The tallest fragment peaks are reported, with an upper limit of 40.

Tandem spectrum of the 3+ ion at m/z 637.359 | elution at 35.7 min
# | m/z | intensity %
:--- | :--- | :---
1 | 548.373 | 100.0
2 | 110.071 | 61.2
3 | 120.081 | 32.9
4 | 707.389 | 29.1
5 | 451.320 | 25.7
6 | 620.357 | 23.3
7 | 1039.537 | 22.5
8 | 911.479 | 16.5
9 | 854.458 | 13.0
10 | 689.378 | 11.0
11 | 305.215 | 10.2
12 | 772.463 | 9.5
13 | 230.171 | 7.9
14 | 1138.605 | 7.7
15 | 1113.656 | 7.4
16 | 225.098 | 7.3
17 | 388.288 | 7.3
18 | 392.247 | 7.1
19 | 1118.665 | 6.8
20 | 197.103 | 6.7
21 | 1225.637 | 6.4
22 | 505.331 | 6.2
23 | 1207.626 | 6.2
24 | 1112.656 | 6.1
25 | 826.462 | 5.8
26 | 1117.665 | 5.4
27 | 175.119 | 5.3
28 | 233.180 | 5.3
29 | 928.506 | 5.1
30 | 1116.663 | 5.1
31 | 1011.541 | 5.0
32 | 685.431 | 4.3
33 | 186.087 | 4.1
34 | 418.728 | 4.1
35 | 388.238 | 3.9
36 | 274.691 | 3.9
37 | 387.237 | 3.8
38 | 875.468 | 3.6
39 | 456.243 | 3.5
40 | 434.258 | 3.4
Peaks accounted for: imm. H (110.071), imm. F (120.081), internal GQ (186.087), internal SH-28 (197.103), internal SH (225.098), y2(2+) (274.691), intact tag (305.215), b1 (392.247), y1 (451.320), b2 (505.331), y2 (548.373), b3 (620.357), y3 (685.431), b4-18 (689.378), b4 (707.389), y4 (772.463), a5 (826.462), b5 (854.458), b6 (911.479), a7 (1011.541), b7 (1039.537), b8 (1138.605), b9-18 (1207.626), b9 (1225.637)
Peptide matches: {"(tmtpro)-SIDSFGQVSHPK(tmtpro)": "99%"}
Modified residues: a TMTpro tag on the N-terminus and a TMTpro tag on K12
Chemical formula: C73[13C]14H138N18[15N]4O25
Intensity explained: 84%
Backbone bonds with an ion: 11 of 11
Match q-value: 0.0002
Source protein: Spermatogenesis-associated serine-rich protein 2 (SPATS2, Q86XZ4)
Species: Homo sapiens
Observed mass: 1909.055 Da
Order taken from the database: none

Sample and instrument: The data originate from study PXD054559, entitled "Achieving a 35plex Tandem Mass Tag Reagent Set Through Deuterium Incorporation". Organism(s): Homo sapiens. Conditions of this sample: material: cells. Protease for the digest: trypsin. Ion dissociation was performed by HCD.